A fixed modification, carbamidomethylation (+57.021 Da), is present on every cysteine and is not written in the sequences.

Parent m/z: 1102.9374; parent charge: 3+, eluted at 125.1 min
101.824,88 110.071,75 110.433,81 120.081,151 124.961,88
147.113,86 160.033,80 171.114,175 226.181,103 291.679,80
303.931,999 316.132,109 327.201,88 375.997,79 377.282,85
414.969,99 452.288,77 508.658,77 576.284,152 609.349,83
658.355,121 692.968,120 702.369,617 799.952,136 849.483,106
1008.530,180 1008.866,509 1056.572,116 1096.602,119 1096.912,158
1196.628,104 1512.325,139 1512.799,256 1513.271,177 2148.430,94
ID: AVLPAVCFNRPFLIVIYHTSAQSILFMAK
Chance of being right: 90%
Chemical formula: C156H244N38O37S2 | Monoisotopic mass: 3305.7821 Da | Cleavages seen: 8 of 28 | From protein: Serine (or cysteine) peptidase inhibitor, clade A, member 3K (Serpina3k, A0A0R4J0I1) | Position in protein: 385-413 | Taxon: Mus musculus | Observed mass: 3305.790 Da
Peak labels: 110.071: immonium H | 120.081: immonium F | 147.113: y1+ | 171.114: b2+ | 452.288: b5+ | 609.349: y5+ | 658.355: y12-H2O++ | 799.952: b14++ | 849.483: b15++ | 1196.628: y11+ | 1512.325: y26++

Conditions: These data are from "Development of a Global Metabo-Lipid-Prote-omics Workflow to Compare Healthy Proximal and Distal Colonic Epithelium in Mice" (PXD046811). Source species: Mus musculus. Recorded for this sample: genotype: wild type; health: healthy. Proteins were subjected to digestion with trypsin. Instrument used: Q Exactive HF-X. Fragmentation used: HCD.